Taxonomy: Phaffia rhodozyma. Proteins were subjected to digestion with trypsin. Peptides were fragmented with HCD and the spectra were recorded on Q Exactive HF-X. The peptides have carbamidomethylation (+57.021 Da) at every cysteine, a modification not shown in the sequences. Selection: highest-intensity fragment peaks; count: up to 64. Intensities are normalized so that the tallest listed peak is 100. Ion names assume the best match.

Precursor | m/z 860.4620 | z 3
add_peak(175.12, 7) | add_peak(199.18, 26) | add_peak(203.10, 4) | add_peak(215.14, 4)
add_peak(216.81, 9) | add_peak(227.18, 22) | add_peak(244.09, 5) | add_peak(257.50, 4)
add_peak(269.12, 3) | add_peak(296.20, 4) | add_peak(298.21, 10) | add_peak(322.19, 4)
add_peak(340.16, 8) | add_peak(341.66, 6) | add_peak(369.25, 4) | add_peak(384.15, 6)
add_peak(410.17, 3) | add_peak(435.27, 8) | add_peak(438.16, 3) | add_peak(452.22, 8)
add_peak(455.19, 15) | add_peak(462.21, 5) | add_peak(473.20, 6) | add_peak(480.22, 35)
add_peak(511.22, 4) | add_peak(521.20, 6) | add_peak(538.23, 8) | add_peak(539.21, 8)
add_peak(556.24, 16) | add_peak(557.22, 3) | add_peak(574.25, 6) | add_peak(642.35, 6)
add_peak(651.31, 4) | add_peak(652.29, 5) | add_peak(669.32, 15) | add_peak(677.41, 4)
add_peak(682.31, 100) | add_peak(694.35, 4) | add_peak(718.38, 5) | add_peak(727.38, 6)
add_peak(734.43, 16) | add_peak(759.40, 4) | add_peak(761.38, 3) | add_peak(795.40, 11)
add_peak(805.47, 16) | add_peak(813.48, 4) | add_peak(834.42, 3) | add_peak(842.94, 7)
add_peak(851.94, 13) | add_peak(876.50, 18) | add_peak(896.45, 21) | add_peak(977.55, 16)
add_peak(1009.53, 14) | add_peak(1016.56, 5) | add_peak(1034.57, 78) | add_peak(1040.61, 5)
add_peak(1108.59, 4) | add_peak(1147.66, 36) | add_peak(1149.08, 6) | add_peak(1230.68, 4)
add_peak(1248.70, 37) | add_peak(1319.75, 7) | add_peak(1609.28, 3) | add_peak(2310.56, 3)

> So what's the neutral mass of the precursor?
Multiplying (m/z − 1.00728) by 3 gives a neutral mass of 2578.364 Da.

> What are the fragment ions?
a2 = 199.18 | y2 = 203.10 | b2 = 227.18 | b3 = 298.21 | y3 = 340.16 | y7^2 = 341.66 | b4 = 369.25 | internal PGSTH = 480.22 | b11^2 = 642.35 | y7 = 682.31 | b13-H2O^2 = 727.38 | y15-H2O^2 = 761.38 | y8 = 795.40 | b7 = 813.48 | y9 = 896.45 | y10 = 1009.53 | b9 = 1040.61 | y11 = 1108.59

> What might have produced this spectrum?
LLAATK(gg)TVQNESTVLTIPGSTHPS
Match confidence: confident

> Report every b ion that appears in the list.
b2, b3, b4, b7, b9 and b11.

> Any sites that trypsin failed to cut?
Zero.

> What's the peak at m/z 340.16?
The peak at m/z 340.16 is y3: the last 3 residues (HPS), charge 1+.

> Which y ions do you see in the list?
y2, y3, y7, y8, y9, y10 and y11.